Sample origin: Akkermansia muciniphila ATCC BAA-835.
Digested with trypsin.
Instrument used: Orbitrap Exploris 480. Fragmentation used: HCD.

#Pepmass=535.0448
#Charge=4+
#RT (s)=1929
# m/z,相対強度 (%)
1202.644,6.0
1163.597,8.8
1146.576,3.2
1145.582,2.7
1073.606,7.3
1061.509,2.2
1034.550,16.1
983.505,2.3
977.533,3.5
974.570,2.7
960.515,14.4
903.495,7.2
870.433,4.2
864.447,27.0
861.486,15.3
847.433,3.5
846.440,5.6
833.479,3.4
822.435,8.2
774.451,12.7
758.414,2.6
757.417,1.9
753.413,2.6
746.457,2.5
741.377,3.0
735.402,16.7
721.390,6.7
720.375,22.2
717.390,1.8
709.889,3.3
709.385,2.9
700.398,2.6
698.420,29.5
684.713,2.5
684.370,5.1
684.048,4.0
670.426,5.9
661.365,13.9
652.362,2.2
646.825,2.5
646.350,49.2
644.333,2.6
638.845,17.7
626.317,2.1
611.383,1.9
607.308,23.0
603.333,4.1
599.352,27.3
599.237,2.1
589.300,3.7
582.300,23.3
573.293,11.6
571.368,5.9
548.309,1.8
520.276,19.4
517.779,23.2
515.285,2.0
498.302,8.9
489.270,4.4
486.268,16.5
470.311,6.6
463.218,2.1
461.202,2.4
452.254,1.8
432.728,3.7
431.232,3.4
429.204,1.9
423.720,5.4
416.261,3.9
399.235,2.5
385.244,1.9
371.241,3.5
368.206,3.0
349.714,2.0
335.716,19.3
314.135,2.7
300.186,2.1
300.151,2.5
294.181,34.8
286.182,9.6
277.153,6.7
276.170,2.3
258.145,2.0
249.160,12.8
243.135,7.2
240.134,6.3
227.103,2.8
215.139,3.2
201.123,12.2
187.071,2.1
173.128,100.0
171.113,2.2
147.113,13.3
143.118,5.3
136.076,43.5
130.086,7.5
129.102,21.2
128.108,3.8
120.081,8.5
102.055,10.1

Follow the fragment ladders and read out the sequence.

In neutral form, the 4+ precursor at m/z 535.0448 has a mass of 2136.150 Da.

Series: y; read from: C-terminus; start: water plus a proton (19.018):
y1 147.113: +128.095 = K
y2 294.181: +147.068 = F
y4 520.276: +226.095 = possibly E + P
y5 607.308: +87.032 = S
y6 735.402: +128.094 = K
y7 864.447: +129.045 = E
y8 977.533: +113.086 = L/I
y9 1034.550: +57.017 = G
y10 1163.597: +129.047 = E
Final y -> MH+: 973.56 = residues left unassigned

b series, N-terminal end first, starting from the mass of a proton (1.007):
b2 201.123: +200.116 = possibly L/I + S, or T + V
b4 486.268: +285.145 = possibly E + R, or V + W
b5 599.352: +113.084 = L/I
b6 698.420: +99.068 = V
b7 861.486: +163.066 = Y
b8 974.570: +113.084 = L/I

Putting the steps together: [200.116 Da][285.145 Da]LVYLEGLEKS[226.095 Da]FK. This is not a full sequence. L = Leu or Ile.

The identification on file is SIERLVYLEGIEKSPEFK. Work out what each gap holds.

SI weighs 200.116, for the gap of 200.116.
ER weighs 285.144, for the gap of 285.145.
PE weighs 226.095, for the gap of 226.095.
The peptide's calculated mass is 2136.147 Da.

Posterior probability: 0.99
Fragment ions: {"imm E": 102.055, "imm F": 120.081, "y1-H2O": 129.102, "y1-NH3": 130.086, "imm Y": 136.076, "internal GI-CO": 143.118, "y1": 147.113, "internal GI": 171.113, "a2": 173.128, "internal EG": 187.071, "b2": 201.123, "internal IE-CO": 215.139, "internal PE": 227.103, "internal EK-H2O": 240.134, "internal IE": 243.135, "internal EK": 258.145, "y2-H2O": 276.170, "y2-NH3": 277.153, "y2": 294.181, "internal SPE": 314.135, "b6(2+)": 349.714, "y6(2+)": 368.206, "internal IER": 399.235, "y7-H2O(2+)": 423.720, "y7(2+)": 432.728, "internal SPEF": 461.202, "internal YLEG": 463.218, "b4": 486.268, "y8(2+)": 489.270, "internal ERLV": 498.302, "y9(2+)": 517.779, "y4": 520.276, "y10-H2O(2+)": 573.293, "y10(2+)": 582.300, "y5-H2O": 589.300, "b5": 599.352, "y15(3+)": 603.333, "y5": 607.308, "y11(2+)": 638.845, "y16(3+)": 646.350, "a6": 670.426, "y17(3+)": 684.048, "b6": 698.420, "y6-H2O": 717.390, "y12(2+)": 720.375, "y6": 735.402, "b13-NH3(2+)": 757.417, "y7-H2O": 846.440, "b7": 861.486, "y7": 864.447, "y8-NH3": 960.515, "b8": 974.570, "y8": 977.533, "y9": 1034.550, "y10-H2O": 1145.582, "y10-NH3": 1146.576, "y10": 1163.597}